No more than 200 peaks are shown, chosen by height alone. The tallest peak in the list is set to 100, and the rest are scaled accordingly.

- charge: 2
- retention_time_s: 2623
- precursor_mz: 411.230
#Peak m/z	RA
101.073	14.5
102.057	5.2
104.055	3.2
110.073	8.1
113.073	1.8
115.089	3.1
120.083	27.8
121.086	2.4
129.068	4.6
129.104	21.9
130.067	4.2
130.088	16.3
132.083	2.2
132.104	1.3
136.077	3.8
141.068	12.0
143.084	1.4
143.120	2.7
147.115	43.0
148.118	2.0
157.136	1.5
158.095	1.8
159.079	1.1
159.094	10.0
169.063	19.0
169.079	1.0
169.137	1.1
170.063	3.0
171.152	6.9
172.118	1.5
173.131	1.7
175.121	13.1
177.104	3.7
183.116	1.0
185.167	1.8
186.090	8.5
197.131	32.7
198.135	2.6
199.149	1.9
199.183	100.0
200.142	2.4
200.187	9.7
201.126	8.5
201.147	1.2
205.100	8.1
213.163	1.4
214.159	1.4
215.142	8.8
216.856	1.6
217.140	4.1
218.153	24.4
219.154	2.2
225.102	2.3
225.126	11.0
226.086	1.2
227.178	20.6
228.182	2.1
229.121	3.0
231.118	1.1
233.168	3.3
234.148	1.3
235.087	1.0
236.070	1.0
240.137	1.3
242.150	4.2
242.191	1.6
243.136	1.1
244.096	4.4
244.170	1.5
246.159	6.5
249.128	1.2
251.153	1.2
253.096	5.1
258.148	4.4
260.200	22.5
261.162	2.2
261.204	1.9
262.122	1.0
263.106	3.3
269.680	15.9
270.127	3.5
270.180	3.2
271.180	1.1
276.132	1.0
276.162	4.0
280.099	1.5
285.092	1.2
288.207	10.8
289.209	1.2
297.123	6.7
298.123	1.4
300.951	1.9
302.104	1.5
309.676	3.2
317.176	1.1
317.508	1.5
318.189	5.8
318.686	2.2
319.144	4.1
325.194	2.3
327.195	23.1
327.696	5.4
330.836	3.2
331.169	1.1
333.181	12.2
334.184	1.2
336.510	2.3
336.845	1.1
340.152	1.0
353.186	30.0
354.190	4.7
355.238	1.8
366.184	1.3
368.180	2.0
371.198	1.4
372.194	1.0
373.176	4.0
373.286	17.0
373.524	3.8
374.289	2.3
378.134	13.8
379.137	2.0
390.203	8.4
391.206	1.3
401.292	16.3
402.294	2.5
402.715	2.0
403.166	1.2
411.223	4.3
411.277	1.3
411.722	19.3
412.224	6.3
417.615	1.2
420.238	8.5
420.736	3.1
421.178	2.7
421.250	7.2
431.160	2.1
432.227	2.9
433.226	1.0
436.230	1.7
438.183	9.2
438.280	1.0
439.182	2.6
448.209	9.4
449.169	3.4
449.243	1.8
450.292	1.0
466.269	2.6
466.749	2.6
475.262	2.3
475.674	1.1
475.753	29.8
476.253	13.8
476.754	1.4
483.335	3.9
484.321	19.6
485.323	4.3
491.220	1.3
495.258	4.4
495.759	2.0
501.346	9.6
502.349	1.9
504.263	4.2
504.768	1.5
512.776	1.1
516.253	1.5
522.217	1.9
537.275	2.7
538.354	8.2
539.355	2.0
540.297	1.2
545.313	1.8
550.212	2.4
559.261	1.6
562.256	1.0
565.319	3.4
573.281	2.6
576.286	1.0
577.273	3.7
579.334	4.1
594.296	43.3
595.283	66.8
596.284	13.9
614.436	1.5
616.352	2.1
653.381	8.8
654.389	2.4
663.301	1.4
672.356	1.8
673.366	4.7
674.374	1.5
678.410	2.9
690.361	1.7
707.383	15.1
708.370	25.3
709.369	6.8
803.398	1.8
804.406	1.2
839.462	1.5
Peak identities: 147.115 -> y1 | 218.153 -> y2 | 333.181 -> y3 | 448.209 -> y4 | 595.283 -> y5 | 708.370 -> y6 | 227.178 -> b2 | 129.104 -> y1-H2O | 130.088 -> y1-NH3 | 200.142 -> y2-H2O | 201.126 -> y2-NH3 | 577.273 -> y5-H2O | 690.361 -> y6-H2O | 199.183 -> a2 | 402.715 -> precursor-NH3++ | 302.104 -> internal-DDA | 378.134 -> internal-FDD | 491.220 -> internal-LFDD | 120.083 -> F immonium | 121.086 -> F immonium 13C | 148.118 -> y1 13C | 200.187 -> a2 13C | 219.154 -> y2 13C | 228.182 -> b2 13C | 334.184 -> y3 13C | 379.137 -> internal-FDD 13C | 596.284 -> y5 13C | 709.369 -> y6 13C
Plausible peptides:
- LLFDDAK: 99%
Calculated mass: 820.4331 Da
Intensity explained: 35%
Protein match: Cof-type HAD-IIB family hydrolase (RAK27_16935, A0AAW9KB16)
Position in protein: 124-130
Species: Carnobacterium maltaromaticum

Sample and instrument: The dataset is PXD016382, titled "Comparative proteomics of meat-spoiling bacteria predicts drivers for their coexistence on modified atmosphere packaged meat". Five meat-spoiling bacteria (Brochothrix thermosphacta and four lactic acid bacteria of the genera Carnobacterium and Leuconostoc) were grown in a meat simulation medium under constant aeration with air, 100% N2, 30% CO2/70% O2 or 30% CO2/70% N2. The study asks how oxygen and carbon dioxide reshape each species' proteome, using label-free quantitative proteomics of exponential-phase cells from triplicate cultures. Experimental condition: material: bacterial cells; medium: meat simulation medium; time: exponential growth phase. The protein sample was treated with trypsin for digestion. Fragmentation by HCD; spectra measured on Q Exactive HF-X.